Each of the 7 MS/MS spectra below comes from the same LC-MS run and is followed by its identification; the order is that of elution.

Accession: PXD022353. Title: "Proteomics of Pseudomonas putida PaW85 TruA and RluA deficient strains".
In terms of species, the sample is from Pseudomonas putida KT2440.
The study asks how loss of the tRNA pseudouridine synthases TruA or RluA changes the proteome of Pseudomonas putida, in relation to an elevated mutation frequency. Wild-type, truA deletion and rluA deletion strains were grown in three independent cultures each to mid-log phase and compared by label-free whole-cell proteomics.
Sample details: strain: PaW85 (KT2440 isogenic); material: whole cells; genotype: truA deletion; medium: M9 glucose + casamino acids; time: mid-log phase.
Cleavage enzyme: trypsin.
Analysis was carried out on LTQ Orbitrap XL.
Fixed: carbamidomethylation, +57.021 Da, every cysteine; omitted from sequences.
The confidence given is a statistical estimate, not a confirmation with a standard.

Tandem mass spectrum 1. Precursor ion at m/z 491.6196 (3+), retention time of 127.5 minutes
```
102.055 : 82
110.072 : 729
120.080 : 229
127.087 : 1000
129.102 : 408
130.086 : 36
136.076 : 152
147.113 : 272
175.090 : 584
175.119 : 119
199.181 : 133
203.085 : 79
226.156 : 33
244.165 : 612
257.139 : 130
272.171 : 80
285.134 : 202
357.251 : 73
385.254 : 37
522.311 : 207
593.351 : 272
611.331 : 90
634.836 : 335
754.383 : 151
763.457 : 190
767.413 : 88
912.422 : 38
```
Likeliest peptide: HFVVAGVGIAHLPR
Probability: 0.99
Monoisotopic mass: 1471.8412 Da
Bond coverage: 9 of 13
Source protein: Transcriptional regulator, LysR family (PP_5249, Q88CD2)
Location: 233-246
Measured neutral mass: 1471.837 Da
Fragment annotation: immonium H 110.072, y5 593.351, immonium F 120.080, y4 522.311, b2 285.134, y7 763.457, a2 257.139, y1 175.119, b6 611.331, b8 767.413, y2 272.171, y3 385.254

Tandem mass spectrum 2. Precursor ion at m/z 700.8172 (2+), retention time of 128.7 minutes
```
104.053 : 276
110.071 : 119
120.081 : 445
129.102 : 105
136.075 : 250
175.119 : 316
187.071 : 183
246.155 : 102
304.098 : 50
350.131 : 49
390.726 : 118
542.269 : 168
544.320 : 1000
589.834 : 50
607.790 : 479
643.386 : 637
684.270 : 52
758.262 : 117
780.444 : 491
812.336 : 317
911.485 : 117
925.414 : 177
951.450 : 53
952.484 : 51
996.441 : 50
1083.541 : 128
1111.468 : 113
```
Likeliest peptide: AAFDALQDCYAR
Probability: 0.99
Monoisotopic mass: 1399.6190 Da
Bond coverage: 7 of 11
Source protein: Pyruvate dehydrogenase complex repressor (pdhR, Q88DT5)
Location: 129-140
Measured neutral mass: 1399.620 Da
Fragment annotation: immonium F 120.081, y6 812.336, y1 175.119, immonium Y 136.075, y7 925.414, y9 1111.468, y2 246.155, y5 684.270, y8 996.441

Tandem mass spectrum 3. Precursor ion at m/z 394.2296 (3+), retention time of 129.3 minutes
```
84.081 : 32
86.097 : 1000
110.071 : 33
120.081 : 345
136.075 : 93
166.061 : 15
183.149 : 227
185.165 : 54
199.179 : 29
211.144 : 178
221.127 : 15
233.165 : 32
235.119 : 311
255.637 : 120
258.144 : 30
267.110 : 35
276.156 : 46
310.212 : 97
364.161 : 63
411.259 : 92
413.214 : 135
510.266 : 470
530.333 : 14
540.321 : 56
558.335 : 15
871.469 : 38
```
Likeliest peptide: PLVTFLPHEK
Probability: 0.99
Monoisotopic mass: 1179.6652 Da
Bond coverage: 7 of 9
Source protein: 2Fe-2S ferredoxin (fdx, Q88PK3)
Location: 2-11
Measured neutral mass: 1179.667 Da
Fragment annotation: immonium L/I 86.097, y4 510.266, immonium F 120.081, internal PH 235.119, a2 183.149, b2 211.144, y3 413.214, y4++ 255.637, b3 310.212, b4 411.259, internal PHE 364.161, b5-H2O 540.321, y2 276.156, y7 871.469, internal HE 267.110, immonium H 110.071, immonium K-NH3 84.081, y2-H2O 258.144, b5 558.335, a5 530.333

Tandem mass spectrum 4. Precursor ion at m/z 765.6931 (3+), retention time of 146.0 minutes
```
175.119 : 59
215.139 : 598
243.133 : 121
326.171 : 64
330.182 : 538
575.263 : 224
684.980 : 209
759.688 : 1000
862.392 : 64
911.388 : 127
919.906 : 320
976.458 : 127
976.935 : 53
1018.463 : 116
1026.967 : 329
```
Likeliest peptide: ELTIDEAGFEREMDAQRER
Probability: 0.90
Monoisotopic mass: 2294.0597 Da
Bond coverage: 6 of 18
Source protein: Alanine--tRNA ligase (alaS, Q88EI8)
Location: 415-433
Measured neutral mass: 2294.057 Da
Fragment annotation: p-H2O+++ 759.688, a2 215.139, y5++ 330.182, y17++ 1026.967, y15++ 919.906, y17+++ 684.980, b9 976.458, y15-NH3++ 911.388, b2 243.133, y17-NH3++ 1018.463, y14++ 862.392, b3-H2O 326.171, y1 175.119

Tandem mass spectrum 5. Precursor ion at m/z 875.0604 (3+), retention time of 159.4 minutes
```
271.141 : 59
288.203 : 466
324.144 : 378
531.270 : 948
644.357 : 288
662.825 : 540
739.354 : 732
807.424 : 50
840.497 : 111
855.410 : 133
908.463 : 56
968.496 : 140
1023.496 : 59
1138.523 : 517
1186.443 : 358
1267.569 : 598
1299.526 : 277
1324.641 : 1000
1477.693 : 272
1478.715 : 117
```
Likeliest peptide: WHTDELDCEIPCVISNHNDLR
Probability: 0.90
Monoisotopic mass: 2622.1591 Da
Bond coverage: 6 of 20
Source protein: Formyltetrahydrofolate deformylase (purU-II, Q88N49)
Location: 107-127
Measured neutral mass: 2622.159 Da
Fragment annotation: y11 1324.641, y11++ 662.825, y2 288.203, b2 324.144, b9 1186.443, b10 1299.526, y8 968.496, y7 855.410

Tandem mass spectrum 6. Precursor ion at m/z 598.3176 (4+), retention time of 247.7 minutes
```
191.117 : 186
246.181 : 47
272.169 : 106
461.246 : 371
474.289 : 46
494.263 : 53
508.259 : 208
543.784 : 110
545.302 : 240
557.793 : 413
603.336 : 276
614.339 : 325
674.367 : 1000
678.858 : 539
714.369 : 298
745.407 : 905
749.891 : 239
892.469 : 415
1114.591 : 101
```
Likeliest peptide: AKRAECWIVLEAAFAAEEVVK
Probability: 0.99
Monoisotopic mass: 2389.2464 Da
Bond coverage: 11 of 20
Source protein: 30S ribosomal protein S1 (rpsA, Q88M03)
Location: 107-127
Measured neutral mass: 2389.241 Da
Fragment annotation: y6 674.367, y7 745.407, b11++ 678.858, y8 892.469, b9++ 557.793, b10++ 614.339, b12++ 714.369, y5 603.336, b13++ 749.891, b8++ 508.259, b9 1114.591, y2 246.181, y4 474.289

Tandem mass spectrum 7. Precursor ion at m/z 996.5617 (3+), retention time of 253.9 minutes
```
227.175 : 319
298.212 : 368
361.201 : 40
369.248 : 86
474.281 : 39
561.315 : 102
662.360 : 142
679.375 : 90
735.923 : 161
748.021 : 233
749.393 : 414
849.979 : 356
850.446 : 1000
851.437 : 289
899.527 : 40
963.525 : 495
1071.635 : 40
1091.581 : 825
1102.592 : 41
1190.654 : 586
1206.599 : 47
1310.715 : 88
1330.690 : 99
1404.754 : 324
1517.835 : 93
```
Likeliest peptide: LLAAPVQHLQGTQLLDVVQLTSTSLWR
Probability: 0.99
Monoisotopic mass: 2986.6604 Da
Bond coverage: 17 of 26
Source protein: Diguanylate cyclase (PP_4959, Q88D68)
Location: 186-212
Measured neutral mass: 2986.663 Da
Fragment annotation: y7 850.446, y9 1091.581, y10 1190.654, y8 963.525, y6 749.393, b3 298.212, b16++ 849.979, y12 1404.754, b2 227.175, b14++ 735.923, y5 662.360, y4 561.315, y13 1517.835, b13++ 679.375, b4 369.248, y2 361.201, b10 1071.635, y3 474.281